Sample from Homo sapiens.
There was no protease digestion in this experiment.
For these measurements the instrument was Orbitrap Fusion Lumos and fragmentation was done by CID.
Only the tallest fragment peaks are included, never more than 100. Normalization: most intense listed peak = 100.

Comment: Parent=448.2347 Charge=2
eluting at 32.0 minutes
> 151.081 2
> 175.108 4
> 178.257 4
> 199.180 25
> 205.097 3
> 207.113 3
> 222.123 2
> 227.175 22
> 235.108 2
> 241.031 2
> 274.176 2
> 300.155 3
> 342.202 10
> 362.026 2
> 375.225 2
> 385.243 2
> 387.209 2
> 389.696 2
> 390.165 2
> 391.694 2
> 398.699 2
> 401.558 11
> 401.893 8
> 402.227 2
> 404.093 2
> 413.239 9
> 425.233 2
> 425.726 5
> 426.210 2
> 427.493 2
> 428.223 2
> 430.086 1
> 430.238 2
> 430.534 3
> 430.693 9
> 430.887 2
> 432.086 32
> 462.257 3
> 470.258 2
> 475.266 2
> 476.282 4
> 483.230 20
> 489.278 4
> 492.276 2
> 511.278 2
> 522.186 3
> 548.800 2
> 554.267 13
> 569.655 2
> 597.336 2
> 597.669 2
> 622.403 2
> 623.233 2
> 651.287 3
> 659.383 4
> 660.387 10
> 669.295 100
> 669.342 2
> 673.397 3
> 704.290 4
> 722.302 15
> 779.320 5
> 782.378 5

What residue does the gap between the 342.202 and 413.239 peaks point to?
Gap of 71.037 observed, consistent with residue mass 71.037 for alanine (A).

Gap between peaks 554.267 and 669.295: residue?
The gap equals 115.028 and corresponds to aspartate (D), which has a residue mass of 115.027.

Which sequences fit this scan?
ILDAGGHNV - 0.99

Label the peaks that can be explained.
199.180,a2
205.097,y4-NH3^2
227.175,b2
300.155,int LDA
342.202,b3
385.243,a4
389.696,b8^2
391.694,y8^2
413.239,b4
426.210,y4
470.258,b5
483.230,y5
554.267,y6
651.287,y7-H2O
669.295,y7
782.378,y8